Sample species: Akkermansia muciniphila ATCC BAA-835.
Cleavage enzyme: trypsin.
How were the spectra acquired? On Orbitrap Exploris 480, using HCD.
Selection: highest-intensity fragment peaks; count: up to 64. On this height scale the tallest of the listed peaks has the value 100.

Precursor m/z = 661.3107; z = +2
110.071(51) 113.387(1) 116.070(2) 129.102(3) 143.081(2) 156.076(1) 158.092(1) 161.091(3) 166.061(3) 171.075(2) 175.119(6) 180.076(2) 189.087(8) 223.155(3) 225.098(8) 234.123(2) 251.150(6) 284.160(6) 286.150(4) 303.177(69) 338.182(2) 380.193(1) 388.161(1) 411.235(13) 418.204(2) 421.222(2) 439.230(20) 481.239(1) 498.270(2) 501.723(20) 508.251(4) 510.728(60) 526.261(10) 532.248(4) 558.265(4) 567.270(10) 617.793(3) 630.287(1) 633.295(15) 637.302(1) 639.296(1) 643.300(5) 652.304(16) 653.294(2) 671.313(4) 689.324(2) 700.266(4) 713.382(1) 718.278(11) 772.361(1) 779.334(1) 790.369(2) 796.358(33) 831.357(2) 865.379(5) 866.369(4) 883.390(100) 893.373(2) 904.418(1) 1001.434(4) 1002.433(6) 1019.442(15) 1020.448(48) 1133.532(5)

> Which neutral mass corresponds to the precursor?
First m/z − 1.00728, then × 2: 1320.607 Da.

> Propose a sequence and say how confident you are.
STIHSYTNDQR [0.99]

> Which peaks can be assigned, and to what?
* 883.390 = y7
* 303.177 = y2
* 510.728 = y8++
* 110.071 = imm. H
* 1020.448 = y8
* 796.358 = y6
* 501.723 = y8-H2O++
* 439.230 = b4
* 652.304 = parent-H2O++
* 1019.442 = b9
* 633.295 = y5
* 411.235 = a4
* 526.261 = b5
* 567.270 = y9++
* 225.098 = internal HS
* 189.087 = b2
* 284.160 = b3-H2O
* 251.150 = internal IH
* 175.119 = y1
* 1133.532 = y9
* 865.379 = y7-H2O
* 508.251 = b5-H2O
* 671.313 = b6-H2O
* 532.248 = y4
* 558.265 = y9-H2O++
* 1001.434 = b9-H2O
* 866.369 = y7-NH3
* 286.150 = y2-NH3
* 161.091 = a2
* 617.793 = y10++
* 223.155 = internal IH-CO
* 498.270 = a5
* 689.324 = b6
* 171.075 = b2-H2O
* 421.222 = b4-H2O
* 338.182 = internal IHS
* 790.369 = b7
* 418.204 = y3
* 772.361 = b7-H2O
* 779.334 = y6-NH3
* 158.092 = y1-NH3
* 388.161 = internal HSY
* 904.418 = b8